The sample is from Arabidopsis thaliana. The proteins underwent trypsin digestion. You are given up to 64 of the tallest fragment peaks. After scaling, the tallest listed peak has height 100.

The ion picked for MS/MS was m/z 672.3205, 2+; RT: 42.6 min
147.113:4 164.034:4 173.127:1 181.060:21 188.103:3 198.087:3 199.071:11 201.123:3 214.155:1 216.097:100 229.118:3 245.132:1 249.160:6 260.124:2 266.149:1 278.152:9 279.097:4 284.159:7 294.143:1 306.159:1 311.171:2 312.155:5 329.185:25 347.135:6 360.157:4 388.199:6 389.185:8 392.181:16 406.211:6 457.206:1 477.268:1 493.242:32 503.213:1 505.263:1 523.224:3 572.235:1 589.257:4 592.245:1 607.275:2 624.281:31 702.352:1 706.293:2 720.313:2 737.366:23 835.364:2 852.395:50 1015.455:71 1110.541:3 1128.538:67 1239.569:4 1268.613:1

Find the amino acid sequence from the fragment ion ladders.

Converting the precursor at m/z 672.3205 (2+) to neutral mass gives 1342.626 Da.

Start at 19.018 (water plus a proton) and follow the y series from the C-terminus:
y1 147.113: +128.095 = K
y2 278.152: +131.039 = M
y3 406.211: +128.059 = Q
y4 493.242: +87.031 = S
y5 624.281: +131.039 = M
y6 737.366: +113.085 = L/I
y7 852.395: +115.029 = D
y8 1015.455: +163.060 = Y
y9 1128.538: +113.083 = L/I
Subtracting the last y ion from MH+: 215.10 = a mass that would fit N + T, or Q + S

The b ions, taken from the N-terminus, build up from a proton (1.007):
b2 216.097: +215.090 = a mass that would fit N + T, or Q + S
b3 329.185: +113.088 = L/I
b5 607.275: +278.090 = a mass that would fit D + Y, or F + M, or M + M(+15.99)

These singly charged ions give only part of the sequence: {215.090}LYDLMSQMK. I and L are not distinguished.

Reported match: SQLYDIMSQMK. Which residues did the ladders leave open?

215.090 Da is SQ, whose residues add up to 215.091.
Calculated mass 1342.626 Da; observed 1342.626 Da.

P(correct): 0.99
Peak assignments: [(147.11, "y1+"), (188.10, "a2+"), (198.09, "b2-H2O+"), (199.07, "b2-NH3+"), (201.12, "internal DI-CO"), (216.10, "b2+"), (229.12, "internal DI"), (245.13, "internal IM"), (278.15, "y2+"), (279.10, "internal YD"), (311.17, "b3-H2O+"), (312.16, "b3-NH3+"), (329.19, "b3+"), (347.14, "internal MSQ"), (360.16, "internal DIM"), (388.20, "y3-H2O+"), (389.19, "y3-NH3+"), (392.18, "internal LYD"), (406.21, "y3+"), (493.24, "y4+"), (505.26, "internal LYDI"), (523.22, "internal YDIM"), (589.26, "b5-H2O+"), (607.28, "b5+"), (624.28, "y5+"), (737.37, "y6+"), (835.36, "y7-NH3+"), (852.40, "y7+"), (1015.46, "y8+"), (1128.54, "y9+"), (1239.57, "y10-NH3+")]